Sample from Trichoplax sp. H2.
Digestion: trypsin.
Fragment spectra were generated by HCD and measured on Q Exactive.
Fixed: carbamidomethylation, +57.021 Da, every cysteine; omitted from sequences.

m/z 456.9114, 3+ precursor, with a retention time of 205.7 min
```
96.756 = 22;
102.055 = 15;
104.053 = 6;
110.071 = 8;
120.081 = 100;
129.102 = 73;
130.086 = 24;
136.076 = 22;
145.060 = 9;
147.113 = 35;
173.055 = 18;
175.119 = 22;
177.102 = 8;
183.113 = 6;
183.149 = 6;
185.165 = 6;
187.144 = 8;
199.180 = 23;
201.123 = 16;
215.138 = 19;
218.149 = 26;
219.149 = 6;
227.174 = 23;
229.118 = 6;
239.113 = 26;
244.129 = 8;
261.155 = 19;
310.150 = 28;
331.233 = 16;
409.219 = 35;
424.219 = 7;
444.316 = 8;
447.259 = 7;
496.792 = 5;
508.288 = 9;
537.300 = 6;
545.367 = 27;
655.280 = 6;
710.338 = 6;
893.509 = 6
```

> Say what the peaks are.
120.08 = imm(F) | 129.10 = y1-18 | 130.09 = y1-17 | 136.08 = imm(Y) | 145.06 = a2 | 147.11 = y1 | 173.06 = b2 | 244.13 = y2-17 | 261.16 = y2 | 424.22 = y3 | 447.26 = y7^2 | 496.79 = y8^2 | 537.30 = y4 | 893.51 = y7

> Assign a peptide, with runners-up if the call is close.
- DGGFVDKLLYNK	99%
Another precursor seems to contribute: THAVVSDLTLLAK (3+), giving 218.15 = y2 | 239.11 = b2 | 310.15 = b3 | 331.23 = y3 | 409.22 = b4 | 444.32 = y4 | 508.29 = b5 | 545.37 = y5